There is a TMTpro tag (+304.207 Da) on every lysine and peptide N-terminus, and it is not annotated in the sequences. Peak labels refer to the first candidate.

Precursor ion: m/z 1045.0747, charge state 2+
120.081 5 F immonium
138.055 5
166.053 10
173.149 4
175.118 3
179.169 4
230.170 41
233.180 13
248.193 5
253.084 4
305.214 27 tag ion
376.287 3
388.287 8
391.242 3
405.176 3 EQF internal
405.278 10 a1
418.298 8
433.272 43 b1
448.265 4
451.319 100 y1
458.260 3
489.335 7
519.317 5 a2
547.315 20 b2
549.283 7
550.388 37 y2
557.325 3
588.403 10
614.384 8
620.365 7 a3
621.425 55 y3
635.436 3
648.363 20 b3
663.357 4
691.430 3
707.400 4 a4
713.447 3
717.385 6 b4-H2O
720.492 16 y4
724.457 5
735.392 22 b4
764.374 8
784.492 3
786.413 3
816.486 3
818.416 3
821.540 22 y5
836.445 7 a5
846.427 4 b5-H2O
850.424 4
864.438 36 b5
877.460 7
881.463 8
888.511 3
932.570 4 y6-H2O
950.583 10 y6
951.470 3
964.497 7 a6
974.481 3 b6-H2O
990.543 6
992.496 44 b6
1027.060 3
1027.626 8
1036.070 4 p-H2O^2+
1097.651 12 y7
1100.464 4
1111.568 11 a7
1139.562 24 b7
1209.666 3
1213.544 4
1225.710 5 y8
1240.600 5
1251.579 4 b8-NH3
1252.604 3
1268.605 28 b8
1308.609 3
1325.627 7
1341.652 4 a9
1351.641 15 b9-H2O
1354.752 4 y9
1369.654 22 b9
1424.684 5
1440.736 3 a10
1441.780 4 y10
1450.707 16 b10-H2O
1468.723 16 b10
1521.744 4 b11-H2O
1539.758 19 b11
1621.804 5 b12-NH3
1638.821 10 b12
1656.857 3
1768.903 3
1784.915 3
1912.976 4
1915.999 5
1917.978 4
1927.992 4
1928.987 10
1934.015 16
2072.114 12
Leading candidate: QNTSEQFETVAVK (confident)
Calculated monoisotopic mass: 2088.1348 Da; Protein: TGF-beta receptor type-2 (Tgfbr2, Q62312); Observed mass: 2088.135 Da; Order not fixed by the main ion series: none

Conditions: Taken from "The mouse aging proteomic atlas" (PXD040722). Origin (species): Mus musculus. The enzyme used for digestion was trypsin. Spectra were acquired on Orbitrap Fusion Lumos.